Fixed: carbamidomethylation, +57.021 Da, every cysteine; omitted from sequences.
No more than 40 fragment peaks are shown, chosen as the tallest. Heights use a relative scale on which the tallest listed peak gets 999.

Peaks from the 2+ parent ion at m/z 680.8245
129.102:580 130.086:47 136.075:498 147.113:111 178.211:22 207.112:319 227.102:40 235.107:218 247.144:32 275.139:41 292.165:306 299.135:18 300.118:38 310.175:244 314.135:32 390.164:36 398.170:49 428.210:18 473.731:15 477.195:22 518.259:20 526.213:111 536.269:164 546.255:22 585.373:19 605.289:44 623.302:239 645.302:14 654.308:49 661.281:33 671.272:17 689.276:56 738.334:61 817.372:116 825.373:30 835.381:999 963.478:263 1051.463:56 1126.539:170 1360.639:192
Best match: AYYKPDSPEYK (0.99)
Formula: C64H89N13O20 | Error: -0.2 ppm | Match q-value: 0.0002 | Measured neutral mass: 1359.634 Da
Peak labels:
129.102: y1-H2O
130.086: y1-NH3
136.075: imm. Y
147.113: y1
207.112: a2
227.102: internal PE
235.107: b2
292.165: y2-H2O
300.118: internal PDS
310.175: y2
314.135: internal SPE
390.164: internal PEY
398.170: b3
428.210: internal KPDS
473.731: y8-NH3++
477.195: internal SPEY
518.259: y4-H2O
526.213: internal PDSPE
536.269: y4
605.289: y5-H2O
623.302: y5
645.302: y10++
689.276: internal PDSPEY
817.372: y7-H2O
825.373: b7
835.381: y7
963.478: y8
1051.463: b9
1126.539: y9
1360.639: precursor

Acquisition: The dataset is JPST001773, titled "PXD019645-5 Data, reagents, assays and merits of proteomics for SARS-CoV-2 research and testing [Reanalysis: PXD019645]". Deep-scale proteomes of cell line models used in SARS-CoV-2 research (Calu-3, Caco-2, ACE2-transfected A549, Vero E6) and proteome changes upon viral infection of Vero E6 cells, reanalysed here. Digestion was done with trypsin. The instrument was Orbitrap Fusion Lumos.